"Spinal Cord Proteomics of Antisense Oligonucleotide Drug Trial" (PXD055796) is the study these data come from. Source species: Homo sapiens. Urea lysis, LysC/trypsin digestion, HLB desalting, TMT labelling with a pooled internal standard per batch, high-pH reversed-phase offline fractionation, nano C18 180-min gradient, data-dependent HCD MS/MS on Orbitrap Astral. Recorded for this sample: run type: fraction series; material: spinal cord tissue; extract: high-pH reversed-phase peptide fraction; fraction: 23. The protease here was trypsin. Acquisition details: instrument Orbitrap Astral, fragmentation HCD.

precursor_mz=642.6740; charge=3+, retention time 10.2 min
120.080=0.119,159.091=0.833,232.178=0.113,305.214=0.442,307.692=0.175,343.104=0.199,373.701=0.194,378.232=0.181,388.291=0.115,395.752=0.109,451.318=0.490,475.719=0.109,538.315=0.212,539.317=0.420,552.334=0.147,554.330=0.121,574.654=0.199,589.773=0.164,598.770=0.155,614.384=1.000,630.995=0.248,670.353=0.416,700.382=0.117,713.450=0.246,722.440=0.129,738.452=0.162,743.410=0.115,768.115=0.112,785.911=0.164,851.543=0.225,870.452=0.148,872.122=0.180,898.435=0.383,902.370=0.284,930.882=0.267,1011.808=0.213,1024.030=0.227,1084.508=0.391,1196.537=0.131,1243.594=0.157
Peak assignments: imm(F) (120.080), imm(W) (159.091), whole tag (305.214), y2(2+) (307.692), y1 (451.318), b2 (539.317), y2 (614.384), b3 (670.353), y3 (713.450), b5 (898.435), b6 (1084.508), b7-NH3 (1196.537)
Candidates, best first:
1. [TMTpro]-SFMNNWEVYK[TMTpro], confident, 99%
Mods: a TMTpro tag on the N-terminus and a TMTpro tag on K10
Elemental formula: C77[13C]14H134N16[15N]4O23S
Monoisotopic mass: 1925.0003 Da
Mass error: -0.0 ppm
Share of listed intensity explained: 51%
Cleavages seen: 7 of 9
Order not fixed by the main ion series: S1-F2